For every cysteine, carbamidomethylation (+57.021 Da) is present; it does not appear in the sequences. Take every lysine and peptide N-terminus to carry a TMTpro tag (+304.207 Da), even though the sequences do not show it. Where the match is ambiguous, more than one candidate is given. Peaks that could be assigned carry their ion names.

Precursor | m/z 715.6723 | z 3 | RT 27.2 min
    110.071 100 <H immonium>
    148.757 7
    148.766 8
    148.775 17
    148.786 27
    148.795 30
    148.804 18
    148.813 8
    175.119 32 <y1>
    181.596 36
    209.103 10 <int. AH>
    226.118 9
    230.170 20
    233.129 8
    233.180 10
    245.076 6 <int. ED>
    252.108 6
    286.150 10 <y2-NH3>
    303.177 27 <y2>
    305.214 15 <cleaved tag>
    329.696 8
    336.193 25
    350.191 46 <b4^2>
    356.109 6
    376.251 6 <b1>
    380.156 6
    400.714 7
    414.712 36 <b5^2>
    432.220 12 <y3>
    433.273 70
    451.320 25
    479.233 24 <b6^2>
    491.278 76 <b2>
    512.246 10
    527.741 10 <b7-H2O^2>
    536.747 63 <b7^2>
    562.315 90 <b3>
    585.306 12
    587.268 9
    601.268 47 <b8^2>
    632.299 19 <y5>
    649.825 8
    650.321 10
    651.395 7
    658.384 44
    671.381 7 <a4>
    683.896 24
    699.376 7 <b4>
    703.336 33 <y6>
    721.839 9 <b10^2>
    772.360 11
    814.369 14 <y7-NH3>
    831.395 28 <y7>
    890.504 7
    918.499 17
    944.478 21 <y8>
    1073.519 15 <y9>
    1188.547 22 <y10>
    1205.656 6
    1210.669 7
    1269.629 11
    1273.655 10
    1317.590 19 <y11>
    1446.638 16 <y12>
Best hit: ADAHEEDELQAAEEQR
Probability: 0.99
Modifications: only the fixed ones
Elemental formula: C81[13C]7H138N24[15N]2O36
Mass error: +0.4 ppm
Share of listed intensity explained: 60%
Protein match: Coiled-coil domain-containing protein 93 (Ccdc93, Q8R3S9)
Location: 111-126
Measured neutral mass: 2143.995 Da
Order taken from the database: A12-E13
Apparently also in the isolation window: QPQPYHNEL [z=2] - 512.246 y4; 658.384 b3; 772.360 y6; 918.499 b5

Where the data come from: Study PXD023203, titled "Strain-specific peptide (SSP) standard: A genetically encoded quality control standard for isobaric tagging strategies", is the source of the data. The sample was taken from Mus musculus. Conditions of this sample: material: liver; mixed channels: liver from 8 mouse strains (129S1/SvImJ, A/J, C57BL/6J, CAST/EiJ, NOD/ShiLtJ, NZO/HlLtJ, PWK/PhJ, WSB/EiJ). The proteins were cleaved with trypsin. Mass spectrometer: Orbitrap Eclipse. Fragmentation method: HCD.